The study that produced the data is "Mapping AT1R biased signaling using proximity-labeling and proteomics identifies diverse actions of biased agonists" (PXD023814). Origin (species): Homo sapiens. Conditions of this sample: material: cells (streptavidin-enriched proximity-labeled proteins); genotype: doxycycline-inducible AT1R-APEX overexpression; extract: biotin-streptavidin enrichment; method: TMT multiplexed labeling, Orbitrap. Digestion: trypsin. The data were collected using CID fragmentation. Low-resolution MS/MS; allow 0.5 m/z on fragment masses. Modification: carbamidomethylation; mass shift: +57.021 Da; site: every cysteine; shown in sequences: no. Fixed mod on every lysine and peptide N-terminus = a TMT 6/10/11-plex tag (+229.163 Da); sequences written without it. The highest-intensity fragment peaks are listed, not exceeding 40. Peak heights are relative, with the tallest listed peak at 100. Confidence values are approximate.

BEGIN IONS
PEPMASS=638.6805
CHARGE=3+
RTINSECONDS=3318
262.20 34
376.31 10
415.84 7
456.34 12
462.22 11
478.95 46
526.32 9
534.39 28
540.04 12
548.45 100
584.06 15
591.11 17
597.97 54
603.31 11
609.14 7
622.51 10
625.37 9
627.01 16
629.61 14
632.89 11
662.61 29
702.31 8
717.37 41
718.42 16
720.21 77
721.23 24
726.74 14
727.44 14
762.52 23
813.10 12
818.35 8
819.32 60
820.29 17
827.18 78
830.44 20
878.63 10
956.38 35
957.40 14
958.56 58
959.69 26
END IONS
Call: LLFNLQHVEEAESR [99%]
Modified residues: only the fixed ones; Monoisotopic mass: 1913.0210 Da; Intensity explained: 84%; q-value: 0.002; Specificity: one end was not made by the enzyme; Stretches of unproven order: L1-L2, S13-R14
Annotated peaks: {"262.20": "y2", "462.22": "y4", "591.11": "y5", "720.21": "y6", "819.32": "y7", "956.38": "y8", "478.95": "y8 2+", "456.34": "b2", "603.31": "b3", "717.37": "b4", "830.44": "b5", "415.84": "b5 2+", "958.56": "b6", "548.45": "b7 2+", "597.97": "b8 2+", "662.61": "b9 2+", "726.74": "b10 2+", "762.52": "b11 2+", "827.18": "b12 2+", "702.31": "y6-H2O", "818.35": "b12-NH3 2+ or b12-H2O 2+", "632.89": "prec-H2O 3+", "718.42": "b4 M+1", "721.23": "y6 M+1", "820.29": "y7 M+1", "957.40": "y8 M+1", "959.69": "b6 M+1"}